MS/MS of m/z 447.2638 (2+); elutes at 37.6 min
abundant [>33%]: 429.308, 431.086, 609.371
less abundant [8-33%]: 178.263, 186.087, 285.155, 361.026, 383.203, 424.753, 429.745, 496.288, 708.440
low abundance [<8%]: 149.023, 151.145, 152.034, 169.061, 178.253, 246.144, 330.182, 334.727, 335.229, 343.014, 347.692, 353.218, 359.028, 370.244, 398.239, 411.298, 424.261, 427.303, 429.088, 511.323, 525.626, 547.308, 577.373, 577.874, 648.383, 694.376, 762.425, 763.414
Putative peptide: GQVIIHNI [high, 99%]
PTMs: none
Formula: C40H68N12O11
Theoretical neutral mass: 892.5131 Da
Mass error: -0.0 ppm
Share of listed intensity explained: 38%
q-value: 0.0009
Source protein: WD repeat-containing protein 36 (WDR36, Q8NI36)
Location: 213-220
Measured neutral mass: 892.513 Da
Identified fragments: {"169.061": "b2-17", "186.087": "b2", "246.144": "y2", "285.155": "b3", "370.244": "a4", "383.203": "y3", "398.239": "b4", "496.288": "y4", "511.323": "b5", "609.371": "y5", "648.383": "b6", "708.440": "y6", "762.425": "b7"}

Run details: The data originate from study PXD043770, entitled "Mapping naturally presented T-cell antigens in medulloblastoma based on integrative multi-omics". Biological source: Homo sapiens. Sample details: material: brain tumor tissue; clinical group: medulloblastoma; extract: HLA class I immunoprecipitation (W6/32). The peptides under study were measured in the absence of a protease digestion step. Instrument and fragmentation method: Orbitrap Fusion Lumos, CID.